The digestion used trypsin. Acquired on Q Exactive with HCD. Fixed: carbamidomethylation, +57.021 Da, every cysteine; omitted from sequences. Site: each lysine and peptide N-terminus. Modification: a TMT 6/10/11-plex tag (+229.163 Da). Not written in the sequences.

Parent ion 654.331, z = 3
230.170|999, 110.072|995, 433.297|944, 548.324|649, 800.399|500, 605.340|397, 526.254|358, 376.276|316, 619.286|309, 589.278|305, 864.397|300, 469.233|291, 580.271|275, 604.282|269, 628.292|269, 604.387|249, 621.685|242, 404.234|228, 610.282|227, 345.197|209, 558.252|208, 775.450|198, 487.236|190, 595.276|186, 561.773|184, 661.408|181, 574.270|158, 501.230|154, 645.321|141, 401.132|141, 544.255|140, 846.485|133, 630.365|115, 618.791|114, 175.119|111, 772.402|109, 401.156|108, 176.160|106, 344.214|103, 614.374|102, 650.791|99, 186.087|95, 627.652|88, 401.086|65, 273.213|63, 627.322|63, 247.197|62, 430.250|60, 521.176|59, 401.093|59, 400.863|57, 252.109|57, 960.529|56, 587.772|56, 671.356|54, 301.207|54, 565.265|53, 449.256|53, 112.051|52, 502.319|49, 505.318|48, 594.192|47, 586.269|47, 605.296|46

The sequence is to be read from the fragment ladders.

The precursor sits at m/z 654.331 with charge 3+, so the neutral mass is 1959.971 Da.

The y-ion series, read from the C-terminus, with a start of 19.018 (water plus a proton):
y1 376.276: +357.258 = K(+229.16)
y2 433.297: +57.021 = G
y3 548.324: +115.027 = maybe D
y4 661.408: +113.084 = L/I
y5 775.450: +114.042 = N
y6 846.485: +71.035 = A
y7 960.529: +114.044 = N
From: last y ion; to: whole peptide (MH+); difference: 1000.45 = an open gap

Series: b; read from: N-terminus; start: a proton (1.007):
b1 301.207: +300.200 = A with the terminal +229.16
b2 430.250: +129.043 = E
b(n) 864.397: +434.147 = an open gap

Given the precursor mass, the b ion at 864.397 and the y ion at 960.529 break bonds that are 137.06 apart: H

So far the sequence reads AE<gap 434.147>HNANL<gap 115.027>GK, with masses in place of the unread parts. L stands for leucine or isoleucine, which have the same mass.

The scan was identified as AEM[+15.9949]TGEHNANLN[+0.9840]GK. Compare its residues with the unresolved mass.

434.147 = M[+15.9949]TGE (calculated 434.147)
115.027 = N[+0.9840] (calculated 115.027)
Whole peptide: calculated 1959.973 Da, measured 1959.971.

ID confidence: 99%
Fragment ions: 110.07 is Imm-H; 230.17 is cleaved tag; 273.21 is a1; 301.21 is b1; 376.28 is y1; 430.25 is b2; 433.30 is y2; 501.23 is b7²⁺; 548.32 is y3; 558.25 is b8²⁺; 650.79 is b10²⁺; 661.41 is y4; 671.36 is b5-CH4SO; 775.45 is y5; 800.40 is b6-CH4SO; 846.49 is y6; 864.40 is b6; 960.53 is y7